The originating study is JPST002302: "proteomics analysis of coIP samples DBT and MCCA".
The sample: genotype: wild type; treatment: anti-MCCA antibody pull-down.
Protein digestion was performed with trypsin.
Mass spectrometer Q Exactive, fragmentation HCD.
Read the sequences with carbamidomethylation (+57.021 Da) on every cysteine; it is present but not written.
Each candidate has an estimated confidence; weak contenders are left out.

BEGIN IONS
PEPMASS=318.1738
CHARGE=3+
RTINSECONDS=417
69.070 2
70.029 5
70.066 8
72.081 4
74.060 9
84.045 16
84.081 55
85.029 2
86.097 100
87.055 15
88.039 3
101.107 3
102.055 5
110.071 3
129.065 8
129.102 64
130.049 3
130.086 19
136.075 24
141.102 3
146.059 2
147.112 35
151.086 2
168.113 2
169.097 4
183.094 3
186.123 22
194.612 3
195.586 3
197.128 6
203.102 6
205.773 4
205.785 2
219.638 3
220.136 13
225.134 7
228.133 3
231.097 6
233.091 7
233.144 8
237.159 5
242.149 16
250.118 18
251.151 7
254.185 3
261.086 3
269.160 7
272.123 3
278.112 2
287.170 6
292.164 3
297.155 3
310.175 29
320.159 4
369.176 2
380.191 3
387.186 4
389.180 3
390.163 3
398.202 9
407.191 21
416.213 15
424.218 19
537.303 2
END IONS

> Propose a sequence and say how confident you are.
GKTELNYK
Chance of being right: 0.99

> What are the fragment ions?
74.060 is y1 2+; 84.045 is imm(E-H2O); 84.081 is imm(K-NH3); 86.097 is imm(L/I); 87.055 is imm(N); 101.107 is imm(K); 102.055 is imm(E); 129.102 is y1-H2O; 130.086 is y1-NH3; 136.075 is imm(Y); 147.112 is y1; 168.113 is b2-H2O; 169.097 is b2-NH3; 186.123 is b2; 203.102 is int. TE-CO; 228.133 is int. LN; 231.097 is int. TE; 250.118 is int. NY-CO; 278.112 is int. NY; 287.170 is b3; 292.164 is y2-H2O; 310.175 is y2; 398.202 is b4-H2O; 407.191 is y3-NH3; 416.213 is b4; 424.218 is y3; 537.303 is y4

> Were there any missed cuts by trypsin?
The sequence shows 1: after K2.

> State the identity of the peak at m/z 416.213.
mz=416.213; ion=b4; description=the first 4 residues (GKTE), charge 1+

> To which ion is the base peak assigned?
The identity of the m/z 86.097 peak is imm(L/I): the immonium ion of leucine or isoleucine.

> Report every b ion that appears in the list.
b2, b3 and b4.